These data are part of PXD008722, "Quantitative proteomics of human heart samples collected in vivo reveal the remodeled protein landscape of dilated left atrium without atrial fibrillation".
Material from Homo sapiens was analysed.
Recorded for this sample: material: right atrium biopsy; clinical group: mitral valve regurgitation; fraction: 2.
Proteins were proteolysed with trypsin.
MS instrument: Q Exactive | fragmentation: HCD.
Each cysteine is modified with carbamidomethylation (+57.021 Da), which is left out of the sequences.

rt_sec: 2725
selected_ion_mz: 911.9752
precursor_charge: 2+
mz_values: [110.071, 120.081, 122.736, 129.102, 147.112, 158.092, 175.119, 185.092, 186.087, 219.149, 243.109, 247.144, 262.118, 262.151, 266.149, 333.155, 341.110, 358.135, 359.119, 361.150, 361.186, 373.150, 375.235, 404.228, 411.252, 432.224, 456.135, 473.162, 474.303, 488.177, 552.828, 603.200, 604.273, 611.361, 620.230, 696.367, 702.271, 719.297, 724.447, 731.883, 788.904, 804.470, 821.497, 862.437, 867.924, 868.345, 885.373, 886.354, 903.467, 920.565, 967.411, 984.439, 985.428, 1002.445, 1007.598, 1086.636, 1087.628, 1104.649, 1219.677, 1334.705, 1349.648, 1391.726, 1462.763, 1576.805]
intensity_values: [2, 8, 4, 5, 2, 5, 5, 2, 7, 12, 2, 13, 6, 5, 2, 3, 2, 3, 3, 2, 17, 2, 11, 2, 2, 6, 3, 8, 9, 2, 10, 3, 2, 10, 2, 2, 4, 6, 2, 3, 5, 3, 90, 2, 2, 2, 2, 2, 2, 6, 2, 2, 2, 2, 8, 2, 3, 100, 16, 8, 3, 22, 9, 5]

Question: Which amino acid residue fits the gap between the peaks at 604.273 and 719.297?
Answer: Gap of 115.024 observed, consistent with residue mass 115.027 for aspartate (D).

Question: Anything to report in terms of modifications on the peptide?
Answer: Nope.

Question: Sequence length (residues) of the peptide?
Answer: Number of residues: 17.

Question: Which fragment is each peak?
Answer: 110.071 imm(H), 120.081 imm(F), 158.092 y1-NH3+, 175.119 y1+, 185.092 int(PS), 186.087 int(NA), 219.149 a2+, 243.109 int(NAG), 247.144 b2+, 262.118 int(FN), 262.151 y2+, 333.155 int(FNA), 358.135 int(NAGD), 359.119 int(AGDD), 361.186 b3+, 375.235 y3+, 404.228 a4+, 432.224 b4+, 474.303 y4+, 552.828 y10++, 604.273 b6+, 611.361 y5+, 696.367 y13++, 702.271 b7-NH3+, 719.297 b7+, 724.447 y6+, 731.883 y14++, 788.904 y15++, 804.470 y7-NH3+, 821.497 y7+, 862.437 y16++, 885.373 b9-H2O+, 886.354 b9-NH3+, 903.467 precursor-NH3++, 920.565 y8+, 984.439 b10-H2O+, 985.428 b10-NH3+, 1002.445 b10+, 1007.598 y9+, 1086.636 y10-H2O+, 1087.628 y10-NH3+, 1104.649 y10+, 1219.677 y11+, 1334.705 y12+, 1349.648 b13+, 1391.726 y13+, 1462.763 y14+, 1576.805 y15+

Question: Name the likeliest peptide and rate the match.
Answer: VFNAGDDPSVPLHVLSR
Chance of being right: 0.99
Next best: none in contention

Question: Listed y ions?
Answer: y1, y2, y3, y4, y5, y6, y7, y8, y9, y10, y11, y12, y13, y14, y15 and y16.